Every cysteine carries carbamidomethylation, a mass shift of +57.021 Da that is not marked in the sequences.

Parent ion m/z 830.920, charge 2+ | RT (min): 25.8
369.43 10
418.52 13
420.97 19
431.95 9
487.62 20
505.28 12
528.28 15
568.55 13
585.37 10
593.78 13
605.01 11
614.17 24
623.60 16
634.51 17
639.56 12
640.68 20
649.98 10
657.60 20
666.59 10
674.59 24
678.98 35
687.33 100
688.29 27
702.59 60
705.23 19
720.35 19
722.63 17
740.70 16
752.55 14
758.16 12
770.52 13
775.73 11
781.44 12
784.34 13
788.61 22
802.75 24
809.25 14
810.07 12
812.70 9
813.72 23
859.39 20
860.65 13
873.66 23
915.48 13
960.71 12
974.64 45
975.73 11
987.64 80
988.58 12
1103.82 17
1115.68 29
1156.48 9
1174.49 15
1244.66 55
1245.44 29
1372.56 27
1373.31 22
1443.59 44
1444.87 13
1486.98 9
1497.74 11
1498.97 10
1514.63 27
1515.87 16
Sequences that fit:
1) SAATRAETAQQEQAAK - near certain, 99%
Modifications: none; Matched intensity: 42%; Cleavages seen: 8 of 15
Fragment ions: 674.59 -> y6, 687.33 -> b7, 688.29 -> b7 iso1, 770.52 -> b8-H2O, 788.61 -> b8, 802.75 -> y7, 859.39 -> b9, 873.66 -> y8, 974.64 -> y9, 975.73 -> y9 iso1, 987.64 -> b10, 988.58 -> b10 iso1, 1103.82 -> y10, 1115.68 -> b11, 1244.66 -> b12, 1443.59 -> b14, 1497.74 -> b15-NH3

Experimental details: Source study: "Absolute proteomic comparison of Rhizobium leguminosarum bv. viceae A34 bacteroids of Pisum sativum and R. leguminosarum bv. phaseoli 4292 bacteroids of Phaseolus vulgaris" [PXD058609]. Bacteroids purified from nodules, proteins acetone-precipitated, reduced, alkylated, digested with trypsin/Lys-C, spiked with Hi3 Phos B standard; nanoACQUITY UPLC 100 min gradient, LTQ-Orbitrap. Experimental condition: material: root nodule bacteroids. Protein cleavage by trypsin. The spectra come from LTQ Orbitrap, and fragmentation was by CID. The fragment scans are low resolution (about ±0.5 m/z).